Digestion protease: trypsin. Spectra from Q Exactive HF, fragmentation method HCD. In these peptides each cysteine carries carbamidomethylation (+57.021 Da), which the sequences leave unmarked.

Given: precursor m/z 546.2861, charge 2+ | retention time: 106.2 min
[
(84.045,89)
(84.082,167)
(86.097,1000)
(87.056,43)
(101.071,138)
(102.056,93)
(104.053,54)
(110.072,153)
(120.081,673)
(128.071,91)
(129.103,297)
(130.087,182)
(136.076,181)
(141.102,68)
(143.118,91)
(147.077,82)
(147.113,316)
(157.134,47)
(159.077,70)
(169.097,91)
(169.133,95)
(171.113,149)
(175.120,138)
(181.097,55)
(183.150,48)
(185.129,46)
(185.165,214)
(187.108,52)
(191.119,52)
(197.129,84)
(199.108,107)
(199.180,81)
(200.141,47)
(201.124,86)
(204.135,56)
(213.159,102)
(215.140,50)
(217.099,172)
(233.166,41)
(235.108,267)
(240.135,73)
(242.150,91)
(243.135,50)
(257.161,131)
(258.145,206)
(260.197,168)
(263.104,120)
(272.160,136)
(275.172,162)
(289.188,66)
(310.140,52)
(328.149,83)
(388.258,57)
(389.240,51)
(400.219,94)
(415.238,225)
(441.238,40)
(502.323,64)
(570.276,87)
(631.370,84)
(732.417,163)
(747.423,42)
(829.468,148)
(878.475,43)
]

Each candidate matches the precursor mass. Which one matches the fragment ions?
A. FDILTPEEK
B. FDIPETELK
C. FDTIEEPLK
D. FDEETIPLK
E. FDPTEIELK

Answer: E
Matches (b and y ions) = 4 for A, 6 for B, 5 for C, 5 for D and 9 for E.

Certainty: 99%
Matched peaks:
m/z 147.113: y1
m/z 260.197: y2
m/z 389.240: y3
m/z 502.323: y4
m/z 631.370: y5
m/z 732.417: y6
m/z 829.468: y7
m/z 415.238: y7(2+)
m/z 263.104: b2
m/z 129.103: y1-H2O
m/z 130.087: y1-NH3
m/z 235.108: a2
m/z 171.113: internal-PT-CO
m/z 181.097: internal-PT-H2O
m/z 199.108: internal-PT
m/z 215.140: internal-EI-CO
m/z 243.135: internal-EI
m/z 310.140: internal-PTE-H2O
m/z 328.149: internal-PTE
m/z 441.238: internal-PTEI
m/z 570.276: internal-PTEIE
m/z 84.045: immonium E-H2O
m/z 84.082: immonium K-NH3
m/z 86.097: immonium L/I
m/z 102.056: immonium E
m/z 120.081: immonium F